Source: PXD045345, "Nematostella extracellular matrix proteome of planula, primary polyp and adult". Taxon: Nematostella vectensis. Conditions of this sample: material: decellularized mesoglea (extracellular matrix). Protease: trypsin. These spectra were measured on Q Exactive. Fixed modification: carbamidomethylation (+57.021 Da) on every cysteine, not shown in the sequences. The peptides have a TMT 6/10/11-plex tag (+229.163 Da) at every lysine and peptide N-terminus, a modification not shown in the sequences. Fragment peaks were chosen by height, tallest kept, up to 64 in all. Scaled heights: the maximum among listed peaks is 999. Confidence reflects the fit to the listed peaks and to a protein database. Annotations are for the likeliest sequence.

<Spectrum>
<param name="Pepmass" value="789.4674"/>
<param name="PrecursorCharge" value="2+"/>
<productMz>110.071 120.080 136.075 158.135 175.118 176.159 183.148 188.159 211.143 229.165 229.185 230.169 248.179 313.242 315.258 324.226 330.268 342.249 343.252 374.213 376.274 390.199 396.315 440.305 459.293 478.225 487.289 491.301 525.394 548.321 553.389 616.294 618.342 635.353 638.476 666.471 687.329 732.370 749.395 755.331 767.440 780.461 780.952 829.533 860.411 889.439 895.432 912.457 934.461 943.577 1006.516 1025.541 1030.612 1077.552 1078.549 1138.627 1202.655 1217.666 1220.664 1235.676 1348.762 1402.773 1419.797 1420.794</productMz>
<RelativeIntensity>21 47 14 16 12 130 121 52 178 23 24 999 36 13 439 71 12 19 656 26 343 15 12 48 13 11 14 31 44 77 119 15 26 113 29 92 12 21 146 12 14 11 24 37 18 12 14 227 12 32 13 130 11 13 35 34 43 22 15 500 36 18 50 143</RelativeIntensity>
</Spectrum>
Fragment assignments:
  136.075 imm(Y)
  183.148 internal PI-CO
  211.143 internal PI
  230.169 cleaved tag
  315.258 a1
  324.226 internal PII
  343.252 b1
  376.274 y1
  440.305 b2
  478.225 internal IYNS
  487.289 internal PIIY
  491.301 y2
  525.394 a3
  548.321 y3
  553.389 b3
  618.342 y9^2
  635.353 y4
  638.476 a4
  666.471 b4
  732.370 y5-NH3
  749.395 y5
  780.461 precursor-H2O^2
  780.952 precursor-NH3^2
  829.533 b5
  895.432 y6-NH3
  912.457 y6
  943.577 b6
  1025.541 y7
  1030.612 b7
  1138.627 y8
  1202.655 b9
  1217.666 y9-H2O
  1235.676 y9
Leading candidate: LPIIYNSGDK (confidence 99%)
PTMs: only the fixed ones
Chemical formula: C67[13C]8H122N14[15N]2O20
Error: -1.8 ppm
Protein: glutamine--fructose-6-phosphate transaminase (isomerizing) (NEMVEDRAFT_v1g175439, A7SXV0)
Location: 216-225
Stretches of unproven order: none